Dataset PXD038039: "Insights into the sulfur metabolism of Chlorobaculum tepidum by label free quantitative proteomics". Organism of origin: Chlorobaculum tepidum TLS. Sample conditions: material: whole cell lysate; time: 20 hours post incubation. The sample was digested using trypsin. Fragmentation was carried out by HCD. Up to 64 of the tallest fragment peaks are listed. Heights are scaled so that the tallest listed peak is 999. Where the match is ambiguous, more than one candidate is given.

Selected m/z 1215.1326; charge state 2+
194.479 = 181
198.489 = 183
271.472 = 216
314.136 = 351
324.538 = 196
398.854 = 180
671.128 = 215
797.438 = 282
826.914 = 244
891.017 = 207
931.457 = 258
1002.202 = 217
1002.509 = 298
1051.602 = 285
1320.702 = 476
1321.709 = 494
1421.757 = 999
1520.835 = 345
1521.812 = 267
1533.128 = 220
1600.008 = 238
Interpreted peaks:
  1051.602 y8+
  1320.702 y11+ +GPD
  1421.757 y12+ +T
  1520.835 y13+ +V
  314.136 int. PTD
  1321.709 y11+ iso1
Matches:
  AFYPTDTLVTGPDIIFFWVAR (weak)
Precursor neutral mass: 2428.251 Da